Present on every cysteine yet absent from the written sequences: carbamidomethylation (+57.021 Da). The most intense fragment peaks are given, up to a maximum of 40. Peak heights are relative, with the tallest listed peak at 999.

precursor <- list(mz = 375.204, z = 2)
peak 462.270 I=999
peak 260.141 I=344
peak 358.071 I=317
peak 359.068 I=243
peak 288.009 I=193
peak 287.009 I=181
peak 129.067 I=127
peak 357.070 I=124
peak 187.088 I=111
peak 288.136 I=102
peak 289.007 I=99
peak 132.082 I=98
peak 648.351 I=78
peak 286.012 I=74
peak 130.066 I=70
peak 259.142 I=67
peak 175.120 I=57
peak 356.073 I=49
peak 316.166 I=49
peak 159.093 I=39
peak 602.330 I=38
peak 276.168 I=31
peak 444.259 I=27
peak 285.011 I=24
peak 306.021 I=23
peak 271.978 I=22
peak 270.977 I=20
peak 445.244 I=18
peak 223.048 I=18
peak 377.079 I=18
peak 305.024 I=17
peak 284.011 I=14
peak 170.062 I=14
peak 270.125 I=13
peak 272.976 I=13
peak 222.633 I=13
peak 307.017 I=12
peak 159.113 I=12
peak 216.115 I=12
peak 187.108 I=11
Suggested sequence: TWSVTR [very likely]
Share of listed intensity explained: 49% | Source protein: SH3KBP1-binding protein 1 (SHKBP1, Q8TBC3) | Protein positions: 455-460 | Observed mass: 748.393 Da | Order taken from the database: S3-V4
Labelled peaks:
462.270  y4
260.141  a2
288.136  b2
648.351  y5
259.142  y2-NH3
175.120  y1
316.166  y5-NH3^2
159.093  Imm-W
276.168  y2
444.259  y4-H2O
445.244  y4-NH3
270.125  b2-H2O
222.633  y4-H2O^2
159.113  internal SV-CO
187.108  internal SV

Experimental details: Material from Homo sapiens was analysed. Protease for the digest: trypsin. Which fragmentation method? HCD.